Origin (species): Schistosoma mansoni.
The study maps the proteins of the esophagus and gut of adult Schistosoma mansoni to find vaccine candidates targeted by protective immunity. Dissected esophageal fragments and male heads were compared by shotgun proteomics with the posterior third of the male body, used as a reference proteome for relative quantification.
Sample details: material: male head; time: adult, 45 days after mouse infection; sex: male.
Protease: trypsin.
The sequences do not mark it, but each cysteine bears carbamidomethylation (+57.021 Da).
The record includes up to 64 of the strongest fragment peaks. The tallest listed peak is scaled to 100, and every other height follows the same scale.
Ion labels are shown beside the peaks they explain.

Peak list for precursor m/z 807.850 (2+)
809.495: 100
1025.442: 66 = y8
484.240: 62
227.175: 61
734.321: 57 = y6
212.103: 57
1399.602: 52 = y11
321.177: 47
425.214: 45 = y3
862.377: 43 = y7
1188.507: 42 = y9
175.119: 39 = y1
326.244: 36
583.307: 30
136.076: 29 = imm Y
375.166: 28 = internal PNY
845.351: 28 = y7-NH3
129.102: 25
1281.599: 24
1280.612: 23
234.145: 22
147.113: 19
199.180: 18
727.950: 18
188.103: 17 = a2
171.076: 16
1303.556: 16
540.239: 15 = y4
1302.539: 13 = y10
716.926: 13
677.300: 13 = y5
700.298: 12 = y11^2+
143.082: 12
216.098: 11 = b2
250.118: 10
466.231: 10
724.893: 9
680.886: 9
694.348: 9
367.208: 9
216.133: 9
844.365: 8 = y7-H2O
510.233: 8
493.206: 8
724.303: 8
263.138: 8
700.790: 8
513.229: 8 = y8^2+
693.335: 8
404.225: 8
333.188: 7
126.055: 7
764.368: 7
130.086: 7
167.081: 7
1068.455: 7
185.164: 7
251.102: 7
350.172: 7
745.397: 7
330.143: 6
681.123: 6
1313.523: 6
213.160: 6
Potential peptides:
1. NTPNYYQGHDYSR - firm
Mods: none
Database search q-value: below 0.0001
From protein: FFD domain-containing protein (A0A5K4F8M9)
Residues: 253-265
Protein's organism: Schistosoma mansoni
Observed mass: 1613.685 Da